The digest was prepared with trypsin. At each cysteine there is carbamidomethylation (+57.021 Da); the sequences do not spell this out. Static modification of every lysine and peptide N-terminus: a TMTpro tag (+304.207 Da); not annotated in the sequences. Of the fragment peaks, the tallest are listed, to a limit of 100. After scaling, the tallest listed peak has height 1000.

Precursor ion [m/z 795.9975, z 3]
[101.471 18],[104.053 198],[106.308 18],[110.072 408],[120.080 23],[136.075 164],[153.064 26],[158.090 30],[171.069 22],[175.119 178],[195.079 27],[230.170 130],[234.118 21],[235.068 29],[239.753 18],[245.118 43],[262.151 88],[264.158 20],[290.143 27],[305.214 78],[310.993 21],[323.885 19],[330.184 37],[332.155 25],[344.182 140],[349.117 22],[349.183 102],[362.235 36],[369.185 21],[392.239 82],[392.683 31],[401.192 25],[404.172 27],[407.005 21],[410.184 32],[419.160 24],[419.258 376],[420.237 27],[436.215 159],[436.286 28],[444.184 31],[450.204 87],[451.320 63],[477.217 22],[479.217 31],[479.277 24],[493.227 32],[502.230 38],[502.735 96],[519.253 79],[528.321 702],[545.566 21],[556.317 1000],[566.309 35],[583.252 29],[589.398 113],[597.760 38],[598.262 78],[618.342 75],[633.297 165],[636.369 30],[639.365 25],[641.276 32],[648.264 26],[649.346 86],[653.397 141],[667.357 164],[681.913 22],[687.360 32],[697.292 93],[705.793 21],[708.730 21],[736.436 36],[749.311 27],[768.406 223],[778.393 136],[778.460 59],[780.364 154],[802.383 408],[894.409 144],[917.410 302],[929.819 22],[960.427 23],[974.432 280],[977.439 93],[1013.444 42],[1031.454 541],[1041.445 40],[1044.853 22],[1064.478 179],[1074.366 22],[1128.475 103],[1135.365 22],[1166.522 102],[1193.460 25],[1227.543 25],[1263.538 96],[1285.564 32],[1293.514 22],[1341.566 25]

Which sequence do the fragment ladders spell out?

Given a precursor m/z of 795.9975 and a charge of 3+, the neutral mass equals 2384.971 Da.

Stepping through the y ions from the C-terminus, beginning from water plus a proton (19.018):
y1 175.119: +156.101 = R
y2 262.151: +87.032 = S
y3 349.183: +87.032 = S
y4 436.215: +87.032 = S
y5 583.252: +147.037 = M(+15.99)
y6 697.292: +114.040 = N
From the last y ion to the intact peptide (MH+): 1688.69 = an unassigned stretch

From the N-terminus, the b series, with one proton (1.007) as its origin:
b1 362.235: +361.228 = G with the terminal +304.21
b2 419.258: +57.023 = G
b3 556.317: +137.059 = H
b4 687.360: +131.043 = M
b5 802.383: +115.023 = D
b6 917.410: +115.027 = D
b7 974.432: +57.022 = G
b8 1031.454: +57.022 = G

Across the two ladders, b 1031.454 to the complement of y 697.292: 658.24 = an unassigned stretch

So far the sequence reads GGHMDDGG[658.24 Da]NM(+15.99)SSSR, with masses in place of the unread parts.

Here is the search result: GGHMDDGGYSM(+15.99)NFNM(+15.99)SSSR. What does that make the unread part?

YSM(+15.99)NF accounts for the 658.24 gap (calc. 658.242).
Whole peptide: calculated 2384.974 Da, measured 2384.971.

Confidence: confident, 99%
Peak identities:
* 104.053 = M immonium
* 110.072 = H immonium
* 120.080 = F immonium
* 136.075 = Y immonium
* 158.090 = y1-NH3
* 175.119 = y1
* 262.151 = y2
* 305.214 = intact tag
* 332.155 = y3-NH3
* 344.182 = b4++
* 349.117 = internal SM(+15.99)N
* 349.183 = y3
* 362.235 = b1
* 419.258 = b2
* 436.215 = y4
* 450.204 = b6-H2O++
* 519.253 = y5-CH4SO
* 528.321 = a3
* 556.317 = b3
* 583.252 = y5
* 597.760 = b9++
* 633.297 = y6-CH4SO
* 641.276 = b10++
* 687.360 = b4
* 697.292 = y6
* 705.793 = b11-H2O++
* 780.364 = y7-CH4SO
* 802.383 = b5
* 894.409 = y8-CH4SO
* 917.410 = b6
* 974.432 = b7
* 1013.444 = b8-H2O
* 1031.454 = b8
* 1041.445 = y9-CH4SO
* 1128.475 = y10-CH4SO
* 1263.538 = b10-H2O